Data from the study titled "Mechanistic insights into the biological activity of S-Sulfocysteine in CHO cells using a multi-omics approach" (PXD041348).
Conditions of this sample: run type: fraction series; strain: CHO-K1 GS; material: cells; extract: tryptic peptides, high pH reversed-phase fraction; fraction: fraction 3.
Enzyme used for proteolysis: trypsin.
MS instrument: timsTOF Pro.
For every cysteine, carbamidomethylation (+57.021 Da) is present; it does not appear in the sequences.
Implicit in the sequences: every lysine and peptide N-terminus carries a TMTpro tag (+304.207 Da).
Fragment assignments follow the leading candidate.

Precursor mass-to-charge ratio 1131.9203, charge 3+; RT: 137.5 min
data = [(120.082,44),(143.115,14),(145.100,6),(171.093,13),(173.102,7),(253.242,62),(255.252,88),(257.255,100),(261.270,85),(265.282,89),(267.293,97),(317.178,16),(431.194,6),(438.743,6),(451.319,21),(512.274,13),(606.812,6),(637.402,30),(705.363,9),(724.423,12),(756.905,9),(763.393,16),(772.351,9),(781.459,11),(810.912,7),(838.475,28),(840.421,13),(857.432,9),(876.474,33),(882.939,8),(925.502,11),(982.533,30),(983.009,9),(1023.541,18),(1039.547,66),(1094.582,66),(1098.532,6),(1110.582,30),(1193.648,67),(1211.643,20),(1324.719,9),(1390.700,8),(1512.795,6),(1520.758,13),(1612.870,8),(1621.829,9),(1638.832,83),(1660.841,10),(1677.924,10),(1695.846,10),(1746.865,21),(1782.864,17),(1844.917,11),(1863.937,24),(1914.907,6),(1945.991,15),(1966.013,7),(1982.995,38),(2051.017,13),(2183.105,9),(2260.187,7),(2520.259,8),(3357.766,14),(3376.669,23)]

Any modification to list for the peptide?
No modification to report.

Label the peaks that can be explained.
  1638.832 b_12
  1193.648 b_8
  1094.582 b_7
  1039.547 y_8
  120.082 immonium F
  1982.995 b_16
  876.474 b_5
  637.402 y_2
  982.533 y_7
  1110.582 y_9
  838.475 y_5
  1863.937 b_15-H2O
  451.319 y_1
  1211.643 y_10
  1023.541 b_6
  1782.864 b_14
  763.393 b_4
  1520.758 b_11-NH3
  724.423 y_3
  781.459 y_4
  925.502 y_6
  1695.846 b_13
  1324.719 y_11
  756.905 y_13++
  2183.105 b_18
  1512.795 y_13

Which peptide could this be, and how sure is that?
SQQDLFAVDTQTGSVTSLTAGGSGGSWK (confidence 99%)

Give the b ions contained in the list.
b4, b5, b6, b7, b8, b12, b13, b14, b16 and b18.

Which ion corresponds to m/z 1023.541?
m/z 1023.541 represents b_6, namely the first 6 residues (SQQDLF), charge 1+.